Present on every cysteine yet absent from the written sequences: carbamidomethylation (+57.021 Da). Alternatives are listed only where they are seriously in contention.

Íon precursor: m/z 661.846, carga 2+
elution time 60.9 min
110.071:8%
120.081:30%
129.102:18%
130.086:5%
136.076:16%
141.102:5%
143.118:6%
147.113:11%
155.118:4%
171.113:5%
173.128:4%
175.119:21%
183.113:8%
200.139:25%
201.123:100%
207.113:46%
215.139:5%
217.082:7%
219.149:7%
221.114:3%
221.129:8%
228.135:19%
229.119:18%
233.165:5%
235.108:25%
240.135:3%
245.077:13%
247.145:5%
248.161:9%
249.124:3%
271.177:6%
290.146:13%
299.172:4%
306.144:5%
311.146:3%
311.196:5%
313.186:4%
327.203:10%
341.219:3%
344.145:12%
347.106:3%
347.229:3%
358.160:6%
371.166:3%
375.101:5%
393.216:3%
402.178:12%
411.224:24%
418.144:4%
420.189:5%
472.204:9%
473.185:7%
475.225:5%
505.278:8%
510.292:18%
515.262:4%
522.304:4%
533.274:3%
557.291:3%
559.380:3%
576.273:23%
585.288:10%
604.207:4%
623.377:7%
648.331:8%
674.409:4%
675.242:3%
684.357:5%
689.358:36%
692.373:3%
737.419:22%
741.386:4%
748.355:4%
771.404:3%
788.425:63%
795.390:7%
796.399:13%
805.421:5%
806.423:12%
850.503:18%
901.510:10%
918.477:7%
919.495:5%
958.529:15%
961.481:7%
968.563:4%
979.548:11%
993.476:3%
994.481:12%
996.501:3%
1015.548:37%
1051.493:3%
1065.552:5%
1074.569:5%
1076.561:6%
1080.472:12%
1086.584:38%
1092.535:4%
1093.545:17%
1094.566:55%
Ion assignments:
y1 +K 147.113
y2 +T 248.161
y3 +Y 411.224
y4 +V 510.292
y5 +I 623.377
y6 +N 737.419
y7 +I 850.503
y8 +E 979.548
y9 +D 1094.566
b2 +DI 229.119
b3 +D 344.145
b4 +E 473.185
y1-H2O 129.102
y1-NH3 130.086
y3-H2O 393.216
y9-H2O 1076.561
b7-H2O 795.390
a2 201.123
internal-NIV 327.203
internal-INI 341.219
internal-IDE 358.160
internal-DEIN 472.204
immonium Y 136.076
Peptide: DIDEINIVYTK
P(correct): 99%
PTMs: none | Chemical formula: C59H95N13O21 | Calculated mass: 1321.6765 Da | Bonds covered: 9 of 10 | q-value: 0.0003

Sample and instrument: Cleaved with trypsin. Acquisition was done on Orbitrap Exploris 480.